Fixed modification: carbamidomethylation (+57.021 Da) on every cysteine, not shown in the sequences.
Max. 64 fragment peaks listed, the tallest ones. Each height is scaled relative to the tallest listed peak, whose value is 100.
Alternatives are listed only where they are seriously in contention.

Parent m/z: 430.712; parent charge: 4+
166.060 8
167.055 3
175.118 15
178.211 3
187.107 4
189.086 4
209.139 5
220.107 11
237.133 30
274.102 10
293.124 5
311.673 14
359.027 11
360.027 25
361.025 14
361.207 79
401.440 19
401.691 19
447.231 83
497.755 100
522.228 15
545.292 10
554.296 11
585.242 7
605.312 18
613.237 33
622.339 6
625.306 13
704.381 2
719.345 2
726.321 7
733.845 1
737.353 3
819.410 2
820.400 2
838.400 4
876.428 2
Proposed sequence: VHSECLTGDVFGSRR
Est. probability: 99%
Could also be: nothing close
Mods: only the fixed ones
Calculated monoisotopic mass: 1718.8159 Da
Backbone bonds with an ion: 7 of 14
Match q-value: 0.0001
Organism: Mycolicibacterium smegmatis
Neutral mass: 1718.819 Da
Matched peaks: 175.118: y_1+; 209.139: a_2+; 237.133: b_2+; 274.102: internal TGD; 311.673: y_5++; 361.207: y_6++; 447.231: y_8++; 497.755: y_9++; 545.292: y_10-H2O++; 554.296: y_10++; 585.242: a_5+; 605.312: y_5-NH3+; 613.237: b_5+; 622.339: y_5+; 625.306: y_11-H2O++; 704.381: y_6-NH3+; 726.321: b_6+; 819.410: y_7-NH3+; 876.428: y_8-NH3+

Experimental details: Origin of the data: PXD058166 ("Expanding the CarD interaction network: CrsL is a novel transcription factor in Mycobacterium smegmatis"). The analysed material came from Mycolicibacterium smegmatis. Sample details: material: cells; genotype: ApeB-FLAG; treatment: anhydrotetracycline induction; dose: 10 ng/mL anhydrotetracycline; time: stationary phase (24 h); medium: Middlebrook 7H9 with 0.2% glycerol and 0.05% Tween 80; extract: anti-FLAG immunoprecipitation eluate. Protease for the digest: trypsin. The instrument was Orbitrap Fusion Lumos, and the fragmentation method was HCD.